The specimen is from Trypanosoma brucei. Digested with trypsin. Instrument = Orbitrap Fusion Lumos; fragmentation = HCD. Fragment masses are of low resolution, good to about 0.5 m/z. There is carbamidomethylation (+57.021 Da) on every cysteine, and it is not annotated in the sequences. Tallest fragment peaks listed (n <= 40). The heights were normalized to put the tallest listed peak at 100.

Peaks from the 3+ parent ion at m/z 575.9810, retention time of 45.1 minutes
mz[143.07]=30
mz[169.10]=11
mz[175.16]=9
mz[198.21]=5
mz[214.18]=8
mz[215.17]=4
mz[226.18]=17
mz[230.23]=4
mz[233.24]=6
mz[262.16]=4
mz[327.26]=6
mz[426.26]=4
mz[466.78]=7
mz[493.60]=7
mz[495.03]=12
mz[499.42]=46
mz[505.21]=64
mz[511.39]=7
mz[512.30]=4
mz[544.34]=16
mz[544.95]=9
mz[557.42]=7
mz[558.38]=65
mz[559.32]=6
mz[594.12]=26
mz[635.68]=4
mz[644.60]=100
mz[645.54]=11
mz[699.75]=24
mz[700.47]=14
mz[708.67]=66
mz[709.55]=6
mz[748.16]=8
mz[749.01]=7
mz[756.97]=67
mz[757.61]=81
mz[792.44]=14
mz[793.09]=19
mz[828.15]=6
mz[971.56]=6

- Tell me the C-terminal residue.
  Arginine, i.e. R.

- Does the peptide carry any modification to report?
  The answer is no.

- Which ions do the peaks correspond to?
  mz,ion
175.16,y1 +R
230.23,y3 2+ +QR
495.03,y8 2+
544.34,y9 2+ +V
594.12,y10 2+ +V
644.60,y11 2+ +T
708.67,y12 2+ +Q
756.97,y13 2+ +P
792.44,y14 2+ +A
828.15,y15 2+ +A
143.07,b2 +AA
214.18,b3 +A
971.56,y8-NH3
748.16,y13-H2O 2+
505.21,b11 2+ or y13 3+
699.75,y12-H2O 2+ or y12-NH3 2+

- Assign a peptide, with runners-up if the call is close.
  AAAPQTVVSALEEQRR
Conf.: 0.99

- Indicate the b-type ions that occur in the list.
  b2 and b3.

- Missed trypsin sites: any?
  It contains 1, located after R15.

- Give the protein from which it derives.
  Kinetoplast-associated protein, putative (Tb08.10K10.440, Q57YV4), residues 169 to 184.

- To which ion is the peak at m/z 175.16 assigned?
  That peak, m/z 175.16, is y1: the last residue (R), charge 1+.